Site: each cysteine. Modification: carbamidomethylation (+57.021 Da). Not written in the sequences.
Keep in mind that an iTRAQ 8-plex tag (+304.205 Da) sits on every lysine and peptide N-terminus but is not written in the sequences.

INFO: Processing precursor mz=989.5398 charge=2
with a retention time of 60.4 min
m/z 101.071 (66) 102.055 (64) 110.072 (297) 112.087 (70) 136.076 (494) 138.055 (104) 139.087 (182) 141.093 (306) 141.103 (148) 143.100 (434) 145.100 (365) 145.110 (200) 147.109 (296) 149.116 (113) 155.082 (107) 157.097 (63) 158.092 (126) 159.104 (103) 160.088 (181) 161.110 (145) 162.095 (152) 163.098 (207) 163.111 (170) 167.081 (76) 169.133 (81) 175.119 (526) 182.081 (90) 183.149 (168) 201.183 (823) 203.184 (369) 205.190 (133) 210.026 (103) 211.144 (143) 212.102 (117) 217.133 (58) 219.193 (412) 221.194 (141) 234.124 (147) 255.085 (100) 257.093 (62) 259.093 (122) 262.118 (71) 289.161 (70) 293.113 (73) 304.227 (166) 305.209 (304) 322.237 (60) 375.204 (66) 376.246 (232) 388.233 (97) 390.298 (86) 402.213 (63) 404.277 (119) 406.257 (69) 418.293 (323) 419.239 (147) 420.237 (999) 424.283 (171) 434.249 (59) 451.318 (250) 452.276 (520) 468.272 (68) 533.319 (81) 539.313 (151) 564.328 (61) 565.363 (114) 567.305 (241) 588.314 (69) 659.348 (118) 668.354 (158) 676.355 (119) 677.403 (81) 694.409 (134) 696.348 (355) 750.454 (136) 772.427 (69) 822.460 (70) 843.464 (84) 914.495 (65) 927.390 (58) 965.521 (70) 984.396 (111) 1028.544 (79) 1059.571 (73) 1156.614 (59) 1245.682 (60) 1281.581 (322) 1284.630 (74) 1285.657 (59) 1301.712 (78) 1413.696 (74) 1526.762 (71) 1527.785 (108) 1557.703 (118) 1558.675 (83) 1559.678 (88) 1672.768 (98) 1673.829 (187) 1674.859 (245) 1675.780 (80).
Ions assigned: 101.07 -> imm. Q; 102.06 -> imm. E; 112.09 -> imm. R-NH3; 158.09 -> y1-NH3; 175.12 -> y1; 289.16 -> y2; 388.23 -> y3; 424.28 -> a1; 452.28 -> b1; 565.36 -> b2; 588.31 -> y5; 659.35 -> y6; 694.41 -> b3; 772.43 -> y7; 822.46 -> b4; 843.46 -> y8; 914.50 -> y9; 1028.54 -> y10; 1156.61 -> y11; 1301.71 -> b9-H2O; 1413.70 -> y13; 1526.76 -> y14
Peptide call: FLEQQNAALAAEVNR (confidence 0.99)
Chemical formula: C79[13C]7H140N25[15N]O27 | Theoretical neutral mass: 1977.0586 Da | Mass error: +3.2 ppm | Explained intensity: 17% | Cleavages seen: 13 of 14 | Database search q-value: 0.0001 | Order taken from the database: A11-E12

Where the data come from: The biological material was derived from Homo sapiens. The sample: material: uterosacral ligament connective tissue. Digestion of the proteins employed trypsin. Instrument used: Q Exactive.